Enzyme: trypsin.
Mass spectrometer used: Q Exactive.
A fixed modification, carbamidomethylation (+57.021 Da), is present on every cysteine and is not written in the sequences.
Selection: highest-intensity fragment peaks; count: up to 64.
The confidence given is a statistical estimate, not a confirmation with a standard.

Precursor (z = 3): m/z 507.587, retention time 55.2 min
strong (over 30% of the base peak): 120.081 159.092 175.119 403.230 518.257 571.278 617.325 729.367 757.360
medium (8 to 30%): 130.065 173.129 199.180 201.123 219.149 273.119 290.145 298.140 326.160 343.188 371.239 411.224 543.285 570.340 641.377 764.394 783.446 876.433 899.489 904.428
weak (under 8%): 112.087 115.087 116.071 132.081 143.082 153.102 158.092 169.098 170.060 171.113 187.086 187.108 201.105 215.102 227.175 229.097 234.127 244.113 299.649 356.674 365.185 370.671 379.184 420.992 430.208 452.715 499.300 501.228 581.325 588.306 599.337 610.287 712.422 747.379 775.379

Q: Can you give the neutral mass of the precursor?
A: Subtract 1.00728 from the m/z and multiply the result by 3: 1519.739 Da.

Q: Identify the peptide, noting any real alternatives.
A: {"WRPMWFVDIDR": "99%"}

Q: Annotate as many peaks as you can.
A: Imm-R-NH3 (112.09) | Imm-F (120.08) | y1-NH3 (158.09) | Imm-W (159.09) | y1 (175.12) | internal VD-CO (187.11) | internal VD (215.10) | y2-NH3 (273.12) | y2 (290.15) | b2-NH3 (326.16) | b2 (343.19) | b5-NH3++ (370.67) | b5++ (379.18) | y3 (403.23) | b6++ (452.72) | y4-NH3 (501.23) | y4 (518.26) | a4 (543.29) | b4 (571.28) | y5 (617.33) | a5 (729.37) | b5 (757.36) | y6 (764.39) | a6 (876.43) | b6 (904.43)

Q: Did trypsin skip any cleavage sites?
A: None present.

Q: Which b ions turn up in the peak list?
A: b2, b4, b5 and b6.

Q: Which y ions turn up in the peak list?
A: y1, y2, y3, y4, y5 and y6.

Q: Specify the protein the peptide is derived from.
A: Aminoglycoside phosphotransferase domain-containing protein (FRAAL0871, Q0RSC5), residues 9 to 19.